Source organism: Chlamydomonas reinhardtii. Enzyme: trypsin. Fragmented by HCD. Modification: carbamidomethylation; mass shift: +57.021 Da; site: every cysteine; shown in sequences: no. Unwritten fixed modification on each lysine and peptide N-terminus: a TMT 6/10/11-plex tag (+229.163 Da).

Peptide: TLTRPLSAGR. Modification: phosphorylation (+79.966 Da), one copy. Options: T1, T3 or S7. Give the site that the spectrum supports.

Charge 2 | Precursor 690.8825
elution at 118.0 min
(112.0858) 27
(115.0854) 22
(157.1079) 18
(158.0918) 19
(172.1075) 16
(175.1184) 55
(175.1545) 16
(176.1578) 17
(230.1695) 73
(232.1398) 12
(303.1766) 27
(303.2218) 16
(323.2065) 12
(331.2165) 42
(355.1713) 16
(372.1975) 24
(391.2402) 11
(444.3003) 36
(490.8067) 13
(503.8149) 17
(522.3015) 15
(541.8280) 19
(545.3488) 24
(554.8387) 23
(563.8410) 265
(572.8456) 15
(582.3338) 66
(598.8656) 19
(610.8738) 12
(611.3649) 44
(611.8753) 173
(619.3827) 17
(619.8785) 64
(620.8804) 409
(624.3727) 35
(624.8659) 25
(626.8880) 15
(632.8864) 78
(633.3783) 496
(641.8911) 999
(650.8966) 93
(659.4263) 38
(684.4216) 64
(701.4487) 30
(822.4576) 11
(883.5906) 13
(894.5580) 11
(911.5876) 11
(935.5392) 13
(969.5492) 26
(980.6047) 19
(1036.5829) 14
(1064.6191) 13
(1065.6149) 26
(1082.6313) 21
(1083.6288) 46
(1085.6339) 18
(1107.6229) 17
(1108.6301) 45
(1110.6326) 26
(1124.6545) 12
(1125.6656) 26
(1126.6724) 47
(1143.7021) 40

With the modification at S7, the peptide reads TLTRPLS[+79.9663]AGR. Compatible with b3 at 545.3488, b4 at 701.4487 and b6 at 911.5876: S7. Not compatible: T3. For b1 at 331.2165, b2 at 444.3003 and b4 at 701.4487, S7 gives a match and placement on T1 gives none.

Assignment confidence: confident
Labelled peaks: 112.0858 (imm. R-NH3); 157.1079 (y1-H2O); 158.0918 (y1-NH3); 175.1184 (y1); 230.1695 (cleaved tag); 232.1398 (y2); 303.1766 (y3); 303.2218 (a1); 331.2165 (b1); 372.1975 (y4-H3PO4); 391.2402 (b5-NH3^2); 444.3003 (b2); 490.8067 (b7-H3PO4^2); 545.3488 (b3); 554.8387 (b9-H3PO4^2); 582.3338 (y6-H3PO4); 641.8911 (parent-H3PO4^2); 684.4216 (b4-NH3); 701.4487 (b4); 883.5906 (a6); 894.5580 (b6-NH3); 911.5876 (b6); 980.6047 (b7-H3PO4)